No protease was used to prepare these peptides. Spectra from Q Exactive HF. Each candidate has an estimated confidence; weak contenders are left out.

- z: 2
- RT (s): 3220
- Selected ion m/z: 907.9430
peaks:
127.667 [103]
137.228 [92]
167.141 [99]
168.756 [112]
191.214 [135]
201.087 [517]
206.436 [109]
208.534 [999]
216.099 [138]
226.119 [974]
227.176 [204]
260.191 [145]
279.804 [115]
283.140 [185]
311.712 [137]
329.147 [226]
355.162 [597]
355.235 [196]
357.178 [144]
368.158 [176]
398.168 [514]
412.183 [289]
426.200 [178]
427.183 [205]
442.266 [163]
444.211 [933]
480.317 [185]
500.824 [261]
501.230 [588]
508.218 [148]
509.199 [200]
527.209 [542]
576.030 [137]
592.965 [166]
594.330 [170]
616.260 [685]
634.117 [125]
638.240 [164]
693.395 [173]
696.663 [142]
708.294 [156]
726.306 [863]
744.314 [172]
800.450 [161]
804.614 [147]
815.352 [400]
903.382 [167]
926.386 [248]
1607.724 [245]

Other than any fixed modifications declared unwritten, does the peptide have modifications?
Negative.

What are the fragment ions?
444.211 [y(4)] | 501.230 [y(5)] | 616.260 [y(6)] | 744.314 [y(7)] | 815.352 [y(8)] | 227.176 [b(2)] | 355.235 [b(3)] | 442.266 [b(4)] | 800.450 [b(8)] | 201.087 [y(2)-18] | 329.147 [y(3)-18] | 426.200 [y(4)-18] | 427.183 [y(4)-17] | 726.306 [y(7)-18] | 926.386 [y(9)-18] | 216.099 [QS internal] | 226.119 [PQ internal] | 283.140 [GPQ internal] | 355.162 [PQE internal] | 398.168 [QDGP internal] | 412.183 [GPQE internal]

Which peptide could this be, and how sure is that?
{"LLQSSTVAAEAQDGPQEA": 0.99}

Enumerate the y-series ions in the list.
y4, y5, y6, y7 and y8.

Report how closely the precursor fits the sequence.
Computed m/z 907.9420, giving +1.1 ppm error.

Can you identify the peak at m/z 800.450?
m/z: 800.450 | Ion: b(8) | Description: the first 8 residues (LLQSSTVA), charge 1+